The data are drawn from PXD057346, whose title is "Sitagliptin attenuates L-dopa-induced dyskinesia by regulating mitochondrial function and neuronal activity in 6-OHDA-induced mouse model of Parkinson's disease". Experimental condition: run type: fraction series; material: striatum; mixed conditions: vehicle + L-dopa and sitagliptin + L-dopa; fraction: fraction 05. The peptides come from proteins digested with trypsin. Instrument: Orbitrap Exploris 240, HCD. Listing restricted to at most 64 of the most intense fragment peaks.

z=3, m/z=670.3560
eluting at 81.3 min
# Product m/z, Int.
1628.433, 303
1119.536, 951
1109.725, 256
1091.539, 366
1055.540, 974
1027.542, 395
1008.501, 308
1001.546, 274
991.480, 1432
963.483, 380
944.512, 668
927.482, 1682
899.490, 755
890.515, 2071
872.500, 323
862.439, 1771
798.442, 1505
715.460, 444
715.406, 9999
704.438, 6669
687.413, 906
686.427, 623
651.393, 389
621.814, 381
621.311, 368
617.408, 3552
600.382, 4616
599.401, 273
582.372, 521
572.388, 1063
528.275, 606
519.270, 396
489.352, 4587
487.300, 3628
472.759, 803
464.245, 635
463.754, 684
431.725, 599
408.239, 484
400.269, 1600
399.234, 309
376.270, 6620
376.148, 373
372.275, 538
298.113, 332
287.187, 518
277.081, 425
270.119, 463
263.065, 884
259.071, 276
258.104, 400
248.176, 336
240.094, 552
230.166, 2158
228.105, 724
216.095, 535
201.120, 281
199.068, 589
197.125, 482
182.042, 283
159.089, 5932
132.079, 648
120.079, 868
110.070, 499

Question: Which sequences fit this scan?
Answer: (+229.16)-GISLN(+0.98)M(+15.99)EQWSQLK(+229.16)
Conf.: 0.99

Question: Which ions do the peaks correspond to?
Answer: 715.406 = b5; 704.438 = y4; 376.270 = y1; 159.089 = immonium W; 600.382 = b4; 489.352 = y2; 487.300 = b3; 617.408 = y3; 230.166 = intact tag; 890.515 = y5; 862.439 = b6; 927.482 = b7-CH4SO; 400.269 = b2; 798.442 = b6-CH4SO; 991.480 = b7; 572.388 = a4; 1055.540 = b8-CH4SO; 1119.536 = b8; 687.413 = y4-NH3; 263.065 = int N(+0.98)M(+15.99); 686.427 = y4-H2O; 240.094 = int EQ-H2O; 372.275 = a2; 216.095 = int SQ; 582.372 = b4-H2O; 287.187 = b1; 277.081 = int M(+15.99)E; 258.104 = int EQ; 963.483 = a7; 376.148 = int LN(+0.98)M(+15.99); 1091.539 = a8; 872.500 = y5-H2O; 201.120 = int IS; 259.071 = int M(+15.99)E-H2O; 1001.546 = y6-NH3; 599.401 = y3-H2O

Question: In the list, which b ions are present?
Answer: b1, b2, b3, b4, b5, b6, b7 and b8.

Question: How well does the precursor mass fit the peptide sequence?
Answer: We calculate m/z 670.3641, so the error is -12.1 ppm.

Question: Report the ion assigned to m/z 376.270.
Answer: The annotation at m/z 376.270 is y1, which stands for the last residue (K), charge 1+.

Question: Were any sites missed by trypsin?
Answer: The peptide contains none.